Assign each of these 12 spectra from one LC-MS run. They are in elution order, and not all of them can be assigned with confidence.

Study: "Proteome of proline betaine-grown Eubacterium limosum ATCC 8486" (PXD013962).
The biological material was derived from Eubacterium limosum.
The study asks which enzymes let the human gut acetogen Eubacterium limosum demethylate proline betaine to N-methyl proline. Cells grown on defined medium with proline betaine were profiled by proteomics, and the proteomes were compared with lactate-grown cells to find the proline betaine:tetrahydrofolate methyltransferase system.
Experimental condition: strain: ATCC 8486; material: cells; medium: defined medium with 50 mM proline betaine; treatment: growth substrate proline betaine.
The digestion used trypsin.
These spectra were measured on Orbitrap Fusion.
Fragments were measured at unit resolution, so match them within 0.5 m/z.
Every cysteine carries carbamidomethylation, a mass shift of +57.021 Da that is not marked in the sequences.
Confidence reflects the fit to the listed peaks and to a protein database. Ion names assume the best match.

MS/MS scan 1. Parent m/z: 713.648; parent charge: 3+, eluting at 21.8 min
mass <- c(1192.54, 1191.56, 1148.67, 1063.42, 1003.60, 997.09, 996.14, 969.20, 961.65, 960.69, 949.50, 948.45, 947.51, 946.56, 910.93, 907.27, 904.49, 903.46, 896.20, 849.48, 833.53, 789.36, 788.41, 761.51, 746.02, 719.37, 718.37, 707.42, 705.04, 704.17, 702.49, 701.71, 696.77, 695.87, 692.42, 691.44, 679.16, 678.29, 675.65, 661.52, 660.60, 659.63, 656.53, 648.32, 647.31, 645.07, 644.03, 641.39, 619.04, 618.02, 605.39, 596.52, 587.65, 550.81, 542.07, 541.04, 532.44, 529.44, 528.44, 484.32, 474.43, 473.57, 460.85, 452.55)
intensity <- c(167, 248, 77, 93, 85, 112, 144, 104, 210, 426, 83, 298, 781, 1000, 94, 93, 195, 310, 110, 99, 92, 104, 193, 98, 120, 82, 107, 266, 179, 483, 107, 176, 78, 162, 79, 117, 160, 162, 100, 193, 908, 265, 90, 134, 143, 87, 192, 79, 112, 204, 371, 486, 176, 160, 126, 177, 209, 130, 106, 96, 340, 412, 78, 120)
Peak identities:
484.32 y4
532.44 b9++
596.52 b10++
618.02 y10++
641.39 b6
647.31 y5
675.65 y11++
718.37 y6
746.02 b13++
788.41 b7
789.36 b7 13C
849.48 y7
896.20 b15++
903.46 b8
904.49 b8 13C
910.93 y15++
946.56 y8
960.69 b16++
996.14 b17++
1063.42 b9
1191.56 b10
1192.54 b10 13C
Plausible peptides:
  NSDRPAFDCQPMAYHEAK via the M+2 peak | 99%
Matched intensity: 36%; Bonds covered: 13 of 17; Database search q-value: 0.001

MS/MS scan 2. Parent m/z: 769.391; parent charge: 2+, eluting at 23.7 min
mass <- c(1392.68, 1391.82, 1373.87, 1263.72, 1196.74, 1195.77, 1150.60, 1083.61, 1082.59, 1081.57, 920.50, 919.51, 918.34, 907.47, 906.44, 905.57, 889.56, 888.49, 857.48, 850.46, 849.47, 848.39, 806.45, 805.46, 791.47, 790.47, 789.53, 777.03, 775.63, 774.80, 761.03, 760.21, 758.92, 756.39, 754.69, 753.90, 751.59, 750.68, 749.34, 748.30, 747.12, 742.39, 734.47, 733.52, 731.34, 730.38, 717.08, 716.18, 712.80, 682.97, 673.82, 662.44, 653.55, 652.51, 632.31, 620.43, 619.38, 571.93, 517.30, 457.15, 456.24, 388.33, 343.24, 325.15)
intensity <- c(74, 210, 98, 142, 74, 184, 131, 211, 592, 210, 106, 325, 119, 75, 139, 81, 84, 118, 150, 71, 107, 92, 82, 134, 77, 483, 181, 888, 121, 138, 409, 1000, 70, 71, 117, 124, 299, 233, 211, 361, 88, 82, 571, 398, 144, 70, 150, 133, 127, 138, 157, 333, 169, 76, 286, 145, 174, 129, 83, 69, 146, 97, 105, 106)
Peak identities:
325.15 b3-H2O
343.24 b3
388.33 y3
456.24 b4
517.30 y4
619.38 b5
632.31 y5
662.44 y11++
730.38 b6-H2O
731.34 b6-NH3
733.52 y6
748.30 b6
749.34 b6 13C
760.21 p-H2O++
790.47 y7
791.47 y7 13C
805.46 b7
806.45 b7 13C
888.49 b8-H2O
889.56 b8-H2O 13C
906.44 b8
907.47 b8 13C
919.51 y8
920.50 y8 13C
1082.59 y9
1083.61 y9 13C
1150.60 b10
1195.77 y10
1196.74 y10 13C
1263.72 b11
1391.82 b12
1392.68 b12 13C
Plausible peptides:
  ITQIYEGTN[+0.9840]EIQK | 98%
Matched intensity: 55%; Bonds covered: 11 of 12; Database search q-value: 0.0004

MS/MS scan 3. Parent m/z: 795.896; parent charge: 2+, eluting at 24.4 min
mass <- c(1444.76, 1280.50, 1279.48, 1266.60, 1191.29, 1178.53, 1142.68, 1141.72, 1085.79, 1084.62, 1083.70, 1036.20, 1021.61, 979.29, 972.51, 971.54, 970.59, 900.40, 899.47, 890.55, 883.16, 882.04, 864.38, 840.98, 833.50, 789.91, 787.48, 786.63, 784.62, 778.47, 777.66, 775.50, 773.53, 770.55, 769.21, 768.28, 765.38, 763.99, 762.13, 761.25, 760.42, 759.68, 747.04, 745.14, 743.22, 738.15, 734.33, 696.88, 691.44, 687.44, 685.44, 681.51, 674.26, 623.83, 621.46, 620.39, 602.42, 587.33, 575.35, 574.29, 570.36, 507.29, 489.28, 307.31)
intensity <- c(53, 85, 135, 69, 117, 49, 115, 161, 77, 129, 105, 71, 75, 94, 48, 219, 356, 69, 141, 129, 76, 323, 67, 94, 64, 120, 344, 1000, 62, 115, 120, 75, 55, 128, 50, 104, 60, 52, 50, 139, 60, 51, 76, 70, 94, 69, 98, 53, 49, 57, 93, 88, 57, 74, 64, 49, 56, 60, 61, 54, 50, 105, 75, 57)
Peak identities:
489.28 b4-H2O
507.29 b4
570.36 y5
602.42 b5-H2O
620.39 b5
623.83 y11++
681.51 y12++
685.44 y6
691.44 b6
786.63 p-H2O++
899.47 y8
900.40 y8 13C
970.59 y9
971.54 y9 13C
1083.70 y10
Plausible peptides:
  EVDYIALTDHNTAK via the M+1 peak | 99%
Matched intensity: 36%; Bonds covered: 7 of 13; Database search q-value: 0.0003

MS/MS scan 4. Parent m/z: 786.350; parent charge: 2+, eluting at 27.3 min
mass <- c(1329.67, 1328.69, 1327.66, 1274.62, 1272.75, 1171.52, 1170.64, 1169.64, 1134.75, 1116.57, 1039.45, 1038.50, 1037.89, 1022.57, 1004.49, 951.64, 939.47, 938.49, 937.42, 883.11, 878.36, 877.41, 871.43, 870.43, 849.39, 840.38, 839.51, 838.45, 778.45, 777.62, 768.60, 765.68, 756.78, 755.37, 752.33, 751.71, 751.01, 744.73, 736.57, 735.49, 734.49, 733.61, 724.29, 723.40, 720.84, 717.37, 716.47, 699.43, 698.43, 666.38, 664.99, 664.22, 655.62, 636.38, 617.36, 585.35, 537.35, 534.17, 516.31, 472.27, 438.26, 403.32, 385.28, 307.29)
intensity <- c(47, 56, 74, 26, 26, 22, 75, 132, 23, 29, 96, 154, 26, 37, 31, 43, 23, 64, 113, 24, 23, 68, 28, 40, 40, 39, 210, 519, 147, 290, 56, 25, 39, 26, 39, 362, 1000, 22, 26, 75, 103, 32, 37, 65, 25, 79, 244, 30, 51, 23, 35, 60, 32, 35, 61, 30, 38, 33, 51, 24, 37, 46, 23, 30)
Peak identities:
307.29 y2
385.28 b4-H2O
403.32 b4
438.26 y3
516.31 b5-H2O
537.35 y4
585.35 y10++
617.36 b6-H2O
666.38 y5
716.47 b7-H2O
717.37 b7-H2O 13C
723.40 y6
724.29 y6 13C
734.49 b7
777.62 p-H2O++
838.45 y7
839.51 y7 13C
849.39 b8
937.42 y8
938.49 y8 13C
1038.50 y9
1039.45 y9 13C
1116.57 b11-H2O
1169.64 y10
1170.64 y10 13C
1327.66 y12
1328.69 y12 13C
Plausible peptides:
  MIGTMTVN[+0.9840]GEVMCK | 99%
Matched intensity: 50%; Bonds covered: 10 of 13; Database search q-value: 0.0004; Protein match: Argininosuccinate lyase (argH, A0AAC9W410)

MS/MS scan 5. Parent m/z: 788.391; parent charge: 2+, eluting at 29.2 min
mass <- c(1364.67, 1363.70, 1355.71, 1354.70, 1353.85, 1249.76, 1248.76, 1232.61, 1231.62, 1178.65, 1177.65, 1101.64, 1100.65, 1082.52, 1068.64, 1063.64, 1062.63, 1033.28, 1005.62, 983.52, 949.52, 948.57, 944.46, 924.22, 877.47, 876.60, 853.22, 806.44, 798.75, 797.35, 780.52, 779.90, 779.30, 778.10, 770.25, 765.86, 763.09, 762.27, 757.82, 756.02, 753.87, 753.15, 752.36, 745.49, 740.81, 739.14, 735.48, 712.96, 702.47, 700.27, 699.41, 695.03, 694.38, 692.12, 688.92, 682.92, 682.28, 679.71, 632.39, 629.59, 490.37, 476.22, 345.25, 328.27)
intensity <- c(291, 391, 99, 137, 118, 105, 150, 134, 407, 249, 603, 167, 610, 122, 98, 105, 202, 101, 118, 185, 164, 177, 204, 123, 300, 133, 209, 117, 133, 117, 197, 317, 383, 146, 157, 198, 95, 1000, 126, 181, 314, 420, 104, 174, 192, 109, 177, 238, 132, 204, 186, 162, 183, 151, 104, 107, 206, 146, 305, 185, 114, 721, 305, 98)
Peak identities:
328.27 b3
345.25 y3
476.22 y4
632.39 y6
682.28 b7-H2O or y13++
700.27 b7
739.14 y14++
745.49 y7
779.30 p-H2O++
876.60 y8
944.46 b9
983.52 b10-H2O
1005.62 y9
1062.63 y10
1063.64 y10 13C
1082.52 b11-H2O
1100.65 b11
1101.64 b11 13C
1177.65 y11
1178.65 y11 13C
1231.62 b12
1232.61 b12 13C
1248.76 y12
1249.76 y12 13C
1363.70 y13
1364.67 y13 13C
Plausible peptides:
  VIDAN[+0.9840]GEMLGVMPTK | 98%
Matched intensity: 48%; Bonds covered: 11 of 14; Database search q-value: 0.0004; Protein match: Translation initiation factor IF-3 (infC, A0A6N3H199)

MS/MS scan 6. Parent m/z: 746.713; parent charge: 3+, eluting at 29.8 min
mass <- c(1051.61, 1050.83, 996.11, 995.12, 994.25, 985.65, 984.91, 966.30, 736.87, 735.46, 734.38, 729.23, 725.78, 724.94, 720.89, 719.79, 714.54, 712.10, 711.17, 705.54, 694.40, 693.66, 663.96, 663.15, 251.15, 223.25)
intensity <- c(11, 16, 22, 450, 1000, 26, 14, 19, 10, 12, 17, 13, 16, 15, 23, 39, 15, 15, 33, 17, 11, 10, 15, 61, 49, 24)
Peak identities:
251.15 b2
663.15 y17+++
994.25 y17++
Plausible peptides:
  HIPPFLISSIATECNLHCK via the M+1 peak | 80%

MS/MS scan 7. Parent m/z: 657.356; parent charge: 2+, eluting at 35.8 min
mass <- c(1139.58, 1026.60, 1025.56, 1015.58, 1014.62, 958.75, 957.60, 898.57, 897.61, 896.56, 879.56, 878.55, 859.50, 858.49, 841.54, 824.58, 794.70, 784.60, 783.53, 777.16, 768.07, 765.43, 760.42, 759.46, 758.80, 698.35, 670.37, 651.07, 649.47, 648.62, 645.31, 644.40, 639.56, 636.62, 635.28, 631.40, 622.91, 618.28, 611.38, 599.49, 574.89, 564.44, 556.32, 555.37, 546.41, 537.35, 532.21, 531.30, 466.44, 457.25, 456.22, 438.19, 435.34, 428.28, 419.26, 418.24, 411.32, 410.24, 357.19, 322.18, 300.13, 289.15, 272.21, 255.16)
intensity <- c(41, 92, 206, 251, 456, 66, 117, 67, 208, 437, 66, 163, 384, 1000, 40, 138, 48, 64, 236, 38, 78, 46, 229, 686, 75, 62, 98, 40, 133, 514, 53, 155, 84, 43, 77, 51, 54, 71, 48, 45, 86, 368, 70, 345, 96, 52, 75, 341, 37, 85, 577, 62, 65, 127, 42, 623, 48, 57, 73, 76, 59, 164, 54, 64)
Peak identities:
289.15 y2
300.13 b3
357.19 b4
418.24 y3
419.26 y3 13C
428.28 a5
438.19 b5-H2O
456.22 b5
457.25 b5 13C
531.30 y4
532.21 y4 13C
537.35 b6-H2O
555.37 b6
556.32 b6 13C
564.44 y10++
644.40 y5
645.31 y5 13C
648.62 p-H2O++
670.37 b7
759.46 y6
760.42 y6 13C
765.43 b8-H2O
783.53 b8
784.60 b8 13C
841.54 y7-NH3
858.49 y7
859.50 y7 13C
878.55 b9-H2O
896.56 b9
897.61 b9 13C
957.60 y8
958.75 y8 13C
1014.62 y9
1015.58 y9 13C
1025.56 b10
1026.60 b10 13C
1139.58 b11
Plausible peptides:
  N[+0.9840]AIGVVDLIENR | 99%
Matched intensity: 83%; Bonds covered: 10 of 11; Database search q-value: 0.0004; Protein match: Argininosuccinate synthase (argG, A0A1H0N1J3)

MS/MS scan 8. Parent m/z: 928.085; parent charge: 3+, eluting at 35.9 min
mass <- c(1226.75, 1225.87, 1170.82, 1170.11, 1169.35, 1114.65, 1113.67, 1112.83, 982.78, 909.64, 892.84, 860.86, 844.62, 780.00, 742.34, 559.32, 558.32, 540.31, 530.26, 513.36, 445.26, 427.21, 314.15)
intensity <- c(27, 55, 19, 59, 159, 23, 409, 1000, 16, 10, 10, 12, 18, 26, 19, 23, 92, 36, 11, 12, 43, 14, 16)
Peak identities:
445.26 b4
540.31 b5-H2O
558.32 b5
559.32 b5 13C
780.00 y19+++
1112.83 y18++
1169.35 y19++
1225.87 y20++
Plausible peptides:
  DSELLPYFEGCASCDFKPEFIEK via the M+1 peak | 60%

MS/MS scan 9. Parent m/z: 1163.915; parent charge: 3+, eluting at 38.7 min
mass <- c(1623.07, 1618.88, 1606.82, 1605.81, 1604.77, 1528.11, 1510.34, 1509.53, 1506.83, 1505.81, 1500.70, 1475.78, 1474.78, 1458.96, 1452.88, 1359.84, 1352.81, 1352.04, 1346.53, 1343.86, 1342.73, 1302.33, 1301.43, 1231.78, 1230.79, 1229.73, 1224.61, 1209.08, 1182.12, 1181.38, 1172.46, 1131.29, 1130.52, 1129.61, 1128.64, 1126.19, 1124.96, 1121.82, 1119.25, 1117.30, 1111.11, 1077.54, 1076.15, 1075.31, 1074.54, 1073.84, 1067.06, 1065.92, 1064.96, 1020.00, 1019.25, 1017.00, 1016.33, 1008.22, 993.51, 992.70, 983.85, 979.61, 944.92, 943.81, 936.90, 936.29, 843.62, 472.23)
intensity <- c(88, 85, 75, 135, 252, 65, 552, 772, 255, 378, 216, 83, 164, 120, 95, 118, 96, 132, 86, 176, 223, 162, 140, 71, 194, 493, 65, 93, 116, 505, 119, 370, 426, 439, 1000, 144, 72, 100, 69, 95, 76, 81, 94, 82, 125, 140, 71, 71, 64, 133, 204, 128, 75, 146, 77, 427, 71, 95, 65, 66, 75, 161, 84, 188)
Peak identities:
472.23 y4
936.29 b17++
992.70 b18++
1008.22 y18++
1073.84 y19++
1121.82 b20-H2O++
1128.64 y10
1129.61 y10 13C
1181.38 b21++
1229.73 y11
1230.79 y11 13C
1342.73 y12
1343.86 y12 13C
1452.88 b26++
1474.78 b13
1475.78 b13 13C
1505.81 y13
1506.83 y13 13C
1509.53 b27++
1618.88 y14
Plausible peptides:
  DNADIKDSIHSFMPIGEIYLTPSVEMIPEVK via the M+1 peak | 85%
  DN[+0.9840]ADIKDSIHSFMPIGEIYLTPSVEMIPEVK | 5%
The extra dalton could be deamidation or an isotope peak.
Matched intensity: 52%; Bonds covered: 9 of 30; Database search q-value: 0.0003; Protein match: ABC transporter substrate-binding protein (B2M23_13675, A0AAC9QVZ9)

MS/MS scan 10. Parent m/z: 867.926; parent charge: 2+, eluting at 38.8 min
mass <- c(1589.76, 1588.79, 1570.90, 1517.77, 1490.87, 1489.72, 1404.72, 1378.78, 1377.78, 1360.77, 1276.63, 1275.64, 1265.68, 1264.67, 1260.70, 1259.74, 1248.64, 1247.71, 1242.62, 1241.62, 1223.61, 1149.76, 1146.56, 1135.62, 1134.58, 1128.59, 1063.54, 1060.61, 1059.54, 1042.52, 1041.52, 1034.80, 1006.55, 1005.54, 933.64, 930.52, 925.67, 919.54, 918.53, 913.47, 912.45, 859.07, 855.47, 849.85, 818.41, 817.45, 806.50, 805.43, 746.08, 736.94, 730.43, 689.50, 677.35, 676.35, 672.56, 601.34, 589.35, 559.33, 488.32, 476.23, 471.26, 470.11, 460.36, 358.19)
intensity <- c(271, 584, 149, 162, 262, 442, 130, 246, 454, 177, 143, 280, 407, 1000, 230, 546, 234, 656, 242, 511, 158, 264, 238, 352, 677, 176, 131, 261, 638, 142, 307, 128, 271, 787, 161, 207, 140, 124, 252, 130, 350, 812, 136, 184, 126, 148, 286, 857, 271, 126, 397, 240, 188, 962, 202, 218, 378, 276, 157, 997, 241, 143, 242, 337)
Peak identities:
471.26 b5-NH3
476.23 y4
488.32 b5
589.35 y5
601.34 b6
676.35 y6
677.35 y6 13C
730.43 b7
805.43 y7
806.50 y7 13C
817.45 b8
859.07 p-H2O++
912.45 b9-H2O
913.47 b9-H2O 13C
918.53 y8
919.54 y8 13C
930.52 b9
1005.54 y9
1006.55 y9 13C
1041.52 b10-H2O
1042.52 b10-H2O 13C
1059.54 b10
1060.61 b10 13C
1128.59 b11-H2O
1134.58 y10
1135.62 y10 13C
1146.56 b11
1241.62 b12-H2O
1242.62 b12-H2O 13C
1247.71 y11
1248.64 y11 13C
1259.74 b12
1260.70 b12 13C
1360.77 y12
1489.72 b14
1490.87 b14 13C
1588.79 b15
Plausible peptides:
  GAMDIIESIESLN[+0.9840]DVK | 95%
Matched intensity: 69%; Bonds covered: 11 of 15; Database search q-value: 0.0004; Protein match: NAD(P)H-dependent oxidoreductase subunit E (B2M23_19315, A0AAC9QXI3)

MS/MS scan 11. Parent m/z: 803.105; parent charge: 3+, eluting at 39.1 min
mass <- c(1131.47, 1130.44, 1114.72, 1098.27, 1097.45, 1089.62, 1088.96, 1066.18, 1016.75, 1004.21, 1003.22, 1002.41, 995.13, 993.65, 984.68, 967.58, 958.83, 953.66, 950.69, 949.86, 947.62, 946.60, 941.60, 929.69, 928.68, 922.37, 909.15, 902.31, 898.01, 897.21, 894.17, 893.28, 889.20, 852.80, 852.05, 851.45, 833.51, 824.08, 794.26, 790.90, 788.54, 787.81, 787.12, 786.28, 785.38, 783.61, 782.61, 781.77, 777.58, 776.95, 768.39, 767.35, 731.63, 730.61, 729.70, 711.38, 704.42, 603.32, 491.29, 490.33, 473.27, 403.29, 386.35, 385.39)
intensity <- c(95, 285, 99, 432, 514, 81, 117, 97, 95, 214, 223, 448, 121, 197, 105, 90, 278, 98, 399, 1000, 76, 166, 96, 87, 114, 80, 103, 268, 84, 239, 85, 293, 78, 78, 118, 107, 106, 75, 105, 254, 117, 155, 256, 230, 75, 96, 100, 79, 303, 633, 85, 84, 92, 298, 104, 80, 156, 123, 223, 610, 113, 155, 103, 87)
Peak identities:
403.29 y3
473.27 y4-NH3
490.33 y4
491.29 y4 13C
603.32 y5
704.42 y6
730.61 b14++
782.61 y14++
787.12 b15++
833.51 y7
851.45 b16++
897.21 y16++
902.31 b17++
946.60 y8
947.62 y8 13C
949.86 b18-H2O++
953.66 y17++
958.83 b18++
967.58 b10-NH3
984.68 b10
1002.41 b19++
1066.18 b20++
1097.45 y20++
1130.44 b21++
Plausible peptides:
  VISVTIDNAAYAQILETLSQQK via the M+2 peak | 99%
Matched intensity: 49%; Bonds covered: 13 of 21; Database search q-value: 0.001

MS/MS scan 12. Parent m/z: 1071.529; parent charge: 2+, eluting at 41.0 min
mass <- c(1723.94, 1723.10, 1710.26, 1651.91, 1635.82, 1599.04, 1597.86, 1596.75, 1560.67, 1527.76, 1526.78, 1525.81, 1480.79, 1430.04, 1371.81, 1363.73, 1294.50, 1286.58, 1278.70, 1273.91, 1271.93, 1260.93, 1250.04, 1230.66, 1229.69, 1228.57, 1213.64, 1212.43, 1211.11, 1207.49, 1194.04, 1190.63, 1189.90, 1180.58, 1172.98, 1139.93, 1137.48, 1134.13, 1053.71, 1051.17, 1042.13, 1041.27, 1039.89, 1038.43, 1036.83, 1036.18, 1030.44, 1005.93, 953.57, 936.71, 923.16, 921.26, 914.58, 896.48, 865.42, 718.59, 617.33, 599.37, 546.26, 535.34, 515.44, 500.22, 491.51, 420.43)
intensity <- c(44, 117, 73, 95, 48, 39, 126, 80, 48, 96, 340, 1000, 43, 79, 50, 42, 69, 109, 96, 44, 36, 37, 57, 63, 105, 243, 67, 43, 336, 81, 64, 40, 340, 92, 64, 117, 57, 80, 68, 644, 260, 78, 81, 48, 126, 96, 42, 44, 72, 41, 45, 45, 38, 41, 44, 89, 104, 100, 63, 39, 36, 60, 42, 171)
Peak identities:
420.43 y4
491.51 y5
546.26 b5
599.37 b6-H2O
617.33 b6
718.59 y7
865.42 y8
896.48 b9-H2O
914.58 b9
921.26 y17++
936.71 y9
1228.57 y11
1229.69 y11 13C
1525.81 y14
1526.78 y14 13C
1596.75 y15
1651.91 b15
1723.10 b16
1723.94 b16 13C
Plausible peptides:
  DVSMLAPSIYEAFNIASTGR | 99%
Matched intensity: 40%; Bonds covered: 9 of 19; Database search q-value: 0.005